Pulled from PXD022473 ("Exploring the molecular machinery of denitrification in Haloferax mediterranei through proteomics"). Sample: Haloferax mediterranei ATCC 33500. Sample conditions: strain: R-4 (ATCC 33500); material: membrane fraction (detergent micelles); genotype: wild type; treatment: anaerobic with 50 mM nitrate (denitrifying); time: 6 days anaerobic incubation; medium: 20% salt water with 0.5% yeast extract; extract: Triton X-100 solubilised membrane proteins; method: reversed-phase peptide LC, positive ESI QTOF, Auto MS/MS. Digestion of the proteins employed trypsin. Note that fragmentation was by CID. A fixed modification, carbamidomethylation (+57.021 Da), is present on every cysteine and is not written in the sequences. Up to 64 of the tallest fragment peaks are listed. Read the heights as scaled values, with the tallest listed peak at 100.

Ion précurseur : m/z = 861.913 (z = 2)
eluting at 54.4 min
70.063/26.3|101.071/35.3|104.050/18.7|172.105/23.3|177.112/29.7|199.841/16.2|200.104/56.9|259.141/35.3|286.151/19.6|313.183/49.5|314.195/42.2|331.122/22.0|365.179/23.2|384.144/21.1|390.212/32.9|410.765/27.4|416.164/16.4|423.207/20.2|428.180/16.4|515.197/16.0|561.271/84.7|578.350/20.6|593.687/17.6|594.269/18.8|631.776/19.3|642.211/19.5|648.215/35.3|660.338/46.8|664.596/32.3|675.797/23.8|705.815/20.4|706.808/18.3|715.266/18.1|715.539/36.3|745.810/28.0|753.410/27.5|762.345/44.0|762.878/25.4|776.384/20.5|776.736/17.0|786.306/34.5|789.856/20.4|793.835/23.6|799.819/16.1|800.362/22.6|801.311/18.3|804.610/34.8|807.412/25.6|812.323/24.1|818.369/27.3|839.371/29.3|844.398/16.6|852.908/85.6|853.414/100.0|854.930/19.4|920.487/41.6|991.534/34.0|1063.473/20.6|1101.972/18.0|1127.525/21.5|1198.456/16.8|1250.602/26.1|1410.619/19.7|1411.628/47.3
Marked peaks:
390.212 y3 +SQR
561.271 y5 +NG
660.338 y6 +V
807.412 y7 +F
920.487 y8 +L
991.534 y9 +A
1250.602 y12 +GSD
1410.619 y13 +C
705.815 y13²⁺
200.104 b2 +QA
313.183 b3 +I
1063.473 b10
286.151 y2-NH3
715.266 b7-NH3
786.306 b8-NH3
101.071 a1
172.105 a2
852.908 parent-H2O²⁺
853.414 parent-NH3²⁺
331.122 internal GSDA
ID: QAICGSDALFVNGSQR (0.99)
Modifications: only the fixed ones; Formula: C71H115N23O25S; Calculated mass: 1721.8155 Da; Explained intensity: 43%; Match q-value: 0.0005; Protein: Succinate dehydrogenase (sdhB, I3R8D6); Protein positions: 110-125; Neutral mass: 1721.811 Da